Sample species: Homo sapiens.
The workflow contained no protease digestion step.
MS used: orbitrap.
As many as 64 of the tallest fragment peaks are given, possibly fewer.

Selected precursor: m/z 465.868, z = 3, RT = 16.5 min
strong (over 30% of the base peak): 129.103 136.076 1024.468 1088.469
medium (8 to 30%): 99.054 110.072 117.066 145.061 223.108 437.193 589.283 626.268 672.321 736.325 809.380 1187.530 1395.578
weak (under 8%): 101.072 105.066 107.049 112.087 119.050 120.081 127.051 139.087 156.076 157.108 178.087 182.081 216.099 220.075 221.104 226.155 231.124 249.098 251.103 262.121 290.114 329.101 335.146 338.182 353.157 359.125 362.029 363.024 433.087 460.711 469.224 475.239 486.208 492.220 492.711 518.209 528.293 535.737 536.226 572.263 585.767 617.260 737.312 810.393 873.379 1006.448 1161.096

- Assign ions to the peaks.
  182.081: y1+ +Y
338.182: y2+ +R
475.239: y3+ +H
589.283: y4+ +N
736.325: y5+ +M(ox)
873.379: y6+ +H
437.193: y6++
1088.469: y8+ +SQ
626.268: y9++ +Y
145.061: b2+ +GS
572.263: y4-NH3+
672.321: y5-CH4SO+
809.380: y6-CH4SO+
492.711: y7-NH3++
1024.468: y8-CH4SO+
535.737: y8-H2O++
536.226: y8-NH3++
1187.530: y9-CH4SO+
617.260: y9-H2O++
127.051: b2-H2O+
290.114: b3-H2O+
117.066: a2+
1395.578: p+
216.099: SQ internal
223.108: SY-CO internal
251.103: SY internal
335.146: SQH-H2O internal
353.157: SQH internal
101.072: immonium Q
110.072: immonium H
112.087: immonium R-NH3
136.076: immonium Y

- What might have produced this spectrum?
  GSYSQHM(ox)NHRY
Match probability: 99%

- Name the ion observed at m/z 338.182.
  The ion y2+ gives the peak at m/z 338.182; it corresponds to the last 2 residues (RY), charge 1+.

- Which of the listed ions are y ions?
  y1, y2, y3, y4, y5, y6, y8 and y9.

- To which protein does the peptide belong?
  Zinc finger E-box-binding homeobox 1 (ZEB1, P37275), residues 973 to 983; number of other genes with the same peptide: 1.

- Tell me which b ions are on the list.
  b2.